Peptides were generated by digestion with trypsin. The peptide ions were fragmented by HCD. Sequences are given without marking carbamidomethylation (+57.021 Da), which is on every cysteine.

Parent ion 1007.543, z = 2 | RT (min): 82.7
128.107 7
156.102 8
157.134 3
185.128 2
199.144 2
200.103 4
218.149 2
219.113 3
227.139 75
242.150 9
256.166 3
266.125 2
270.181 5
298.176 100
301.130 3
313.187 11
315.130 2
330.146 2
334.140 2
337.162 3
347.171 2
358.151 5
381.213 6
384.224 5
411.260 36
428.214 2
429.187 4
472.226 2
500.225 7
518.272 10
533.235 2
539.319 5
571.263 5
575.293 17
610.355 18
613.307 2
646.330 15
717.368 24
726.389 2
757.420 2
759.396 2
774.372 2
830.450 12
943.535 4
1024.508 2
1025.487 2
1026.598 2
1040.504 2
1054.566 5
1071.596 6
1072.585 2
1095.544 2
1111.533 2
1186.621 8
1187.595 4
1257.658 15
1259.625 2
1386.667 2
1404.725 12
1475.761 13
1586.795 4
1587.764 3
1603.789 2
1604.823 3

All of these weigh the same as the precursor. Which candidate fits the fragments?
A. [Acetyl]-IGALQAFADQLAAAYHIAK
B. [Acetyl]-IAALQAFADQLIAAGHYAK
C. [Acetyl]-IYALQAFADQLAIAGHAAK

(B)

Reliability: 99%
Marked peaks:
218.15 → y2+
381.21 → y3+
518.27 → y4+
575.29 → y5+
646.33 → y6+
717.37 → y7+
830.45 → y8+
943.54 → y9+
1071.60 → y10+
1186.62 → y11+
1257.66 → y12+
1404.73 → y13+
1475.76 → y14+
156.10 → b1+
227.14 → b2+
298.18 → b3+
411.26 → b4+
539.32 → b5+
610.36 → b6+
757.42 → b7+
1054.57 → y10-NH3+
1586.80 → y15-NH3+
128.11 → a1+
199.14 → a2+
270.18 → a3+
157.13 → internal-AL-CO
185.13 → internal-AL
200.10 → internal-QA
219.11 → internal-AF
242.15 → internal-LQ
256.17 → internal-AAL
266.13 → internal-AGH
301.13 → internal-HY
313.19 → internal-ALQ
315.13 → internal-ADQ
334.14 → internal-FAD
337.16 → internal-AAGH
347.17 → internal-QAF
358.15 → internal-GHY
384.22 → internal-AALQ
428.21 → internal-ADQL
429.19 → internal-AGHY